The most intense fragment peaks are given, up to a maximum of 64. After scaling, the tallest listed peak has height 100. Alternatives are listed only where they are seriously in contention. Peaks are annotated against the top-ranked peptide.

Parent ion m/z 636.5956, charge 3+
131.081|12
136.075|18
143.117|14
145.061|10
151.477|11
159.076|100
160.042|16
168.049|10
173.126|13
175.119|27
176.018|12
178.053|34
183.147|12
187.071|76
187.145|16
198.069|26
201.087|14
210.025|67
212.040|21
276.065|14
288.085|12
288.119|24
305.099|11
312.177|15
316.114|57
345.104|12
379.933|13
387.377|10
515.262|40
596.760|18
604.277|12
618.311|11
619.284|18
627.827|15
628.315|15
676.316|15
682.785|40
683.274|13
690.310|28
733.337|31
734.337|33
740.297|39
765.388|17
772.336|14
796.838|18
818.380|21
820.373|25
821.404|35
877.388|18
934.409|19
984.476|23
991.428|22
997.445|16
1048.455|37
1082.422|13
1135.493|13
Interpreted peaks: y1 at 175.119; y2 at 312.177; y6 at 676.316; y7 at 733.337; y8 at 820.373; y9 at 877.388; y10 at 934.409; y11 at 991.428; y12 at 1048.455; y13 at 1135.493; y14(2+) at 596.760; y16(2+) at 682.785; y17(2+) at 740.297; y18(2+) at 796.838; b2 at 187.071; b3 at 316.114; a2 at 159.076; a3 at 288.119; internal-GS at 145.061; internal-AE at 201.087; internal-DGD at 288.085; internal-DGDG at 345.104; immonium Y at 136.075
Top candidate: DAELDGDGSGGGGSGGGSYHR
Probability correct: 99%
Mods: none; Chemical formula: C74H110N26O34; Mass error: -1.5 ppm; Share of listed intensity explained: 51%; Backbone bonds with an ion: 15 of 20; Organism: Drosophila melanogaster; Observed mass: 1906.765 Da; Residues the ladder does not order: D1-A2, G6-D7, G16-Y19

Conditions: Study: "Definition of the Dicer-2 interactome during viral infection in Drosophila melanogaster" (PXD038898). The sample was obtained from Drosophila melanogaster. Sample conditions: material: whole adult flies; extract: anti-GFP immunoprecipitate. The proteins underwent trypsin digestion. Instrument of acquisition: Q Exactive.